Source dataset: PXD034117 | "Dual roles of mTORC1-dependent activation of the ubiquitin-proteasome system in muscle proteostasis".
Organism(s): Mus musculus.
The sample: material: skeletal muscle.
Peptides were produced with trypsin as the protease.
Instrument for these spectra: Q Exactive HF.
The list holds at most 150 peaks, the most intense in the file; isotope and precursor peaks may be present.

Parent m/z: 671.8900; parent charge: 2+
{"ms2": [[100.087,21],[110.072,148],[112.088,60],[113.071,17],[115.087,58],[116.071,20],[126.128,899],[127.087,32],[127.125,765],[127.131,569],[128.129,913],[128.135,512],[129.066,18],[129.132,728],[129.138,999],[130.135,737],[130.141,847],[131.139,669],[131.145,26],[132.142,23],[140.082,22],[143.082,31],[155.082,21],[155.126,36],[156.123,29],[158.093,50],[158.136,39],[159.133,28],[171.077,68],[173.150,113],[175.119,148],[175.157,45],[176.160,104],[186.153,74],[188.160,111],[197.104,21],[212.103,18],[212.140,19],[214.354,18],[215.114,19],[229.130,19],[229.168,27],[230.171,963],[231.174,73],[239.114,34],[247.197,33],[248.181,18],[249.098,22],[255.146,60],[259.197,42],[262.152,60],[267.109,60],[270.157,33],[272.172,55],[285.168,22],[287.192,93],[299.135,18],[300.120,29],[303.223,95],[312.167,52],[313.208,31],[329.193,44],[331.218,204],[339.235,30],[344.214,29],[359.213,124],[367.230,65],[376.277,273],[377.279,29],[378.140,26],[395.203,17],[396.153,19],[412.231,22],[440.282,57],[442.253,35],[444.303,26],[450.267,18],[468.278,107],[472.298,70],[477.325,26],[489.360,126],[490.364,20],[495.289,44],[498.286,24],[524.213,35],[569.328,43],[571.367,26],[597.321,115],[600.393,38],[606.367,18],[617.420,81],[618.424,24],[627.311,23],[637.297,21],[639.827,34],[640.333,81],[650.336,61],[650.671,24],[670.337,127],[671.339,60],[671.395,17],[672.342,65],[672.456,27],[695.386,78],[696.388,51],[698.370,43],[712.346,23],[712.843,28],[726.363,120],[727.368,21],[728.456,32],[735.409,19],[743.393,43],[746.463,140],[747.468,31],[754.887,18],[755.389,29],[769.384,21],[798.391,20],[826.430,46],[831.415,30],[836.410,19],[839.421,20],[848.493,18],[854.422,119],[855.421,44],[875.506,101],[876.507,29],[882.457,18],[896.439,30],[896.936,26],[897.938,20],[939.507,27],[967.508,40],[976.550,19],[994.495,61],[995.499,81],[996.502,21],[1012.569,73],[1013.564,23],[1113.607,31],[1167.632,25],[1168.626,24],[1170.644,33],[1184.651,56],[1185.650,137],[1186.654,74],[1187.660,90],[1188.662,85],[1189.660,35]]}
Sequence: (tmt)-THEEQLK(tmt) - 0.99
Modifications: a TMT 6/10/11-plex tag on the N-terminus and a TMT 6/10/11-plex tag on K7
Elemental formula: C53[13C]8H101N13[15N]2O18
Theoretical neutral mass: 1341.7658 Da
Mass error: -0.3 ppm
Share of listed intensity explained: 72%
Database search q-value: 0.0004
From protein: Plectin (Plec, Q9QXS1)
Protein positions: 1252-1258
Taxon: Mus musculus
Fragment assignments: reporter ion = 129.14 | tag ion = 230.17 | reporter ion = 128.13 | reporter ion = 126.13 | reporter ion = 130.14 | reporter ion = 127.13 | reporter ion = 130.14 | reporter ion = 129.13 | reporter ion = 131.14 | reporter ion = 127.13 | reporter ion = 128.14 | y1 = 376.28 | b1 = 331.22 | imm(H) = 110.07 | y4 = 746.46 | y2 = 489.36 | b4 = 726.36 | b5 = 854.42 | b3 = 597.32 | b2 = 468.28 | y5 = 875.51 | a1 = 303.22 | y3 = 617.42 | tag ion isotope = 231.17 | y6 = 1012.57 | a2 = 440.28 | a5 = 826.43 | b5 isotope = 855.42 | a4 = 698.37 | a3 = 569.33 | b6 = 967.51 | y3-NH3 = 600.39 | internal HEEQ = 524.21 | y4-H2O = 728.46 | y4 isotope = 747.47 | y1 isotope = 377.28 | y5 isotope = 876.51 | a6 = 939.51 | internal HEE-H2O = 378.14 | reporter ion = 131.15 | y3 isotope = 618.42 | reporter ion isotope = 132.14 | y6 isotope = 1013.56 | b4 isotope = 727.37 | y2 isotope = 490.36 | internal HEE = 396.15 | b5-H2O = 836.41 | b2-H2O = 450.27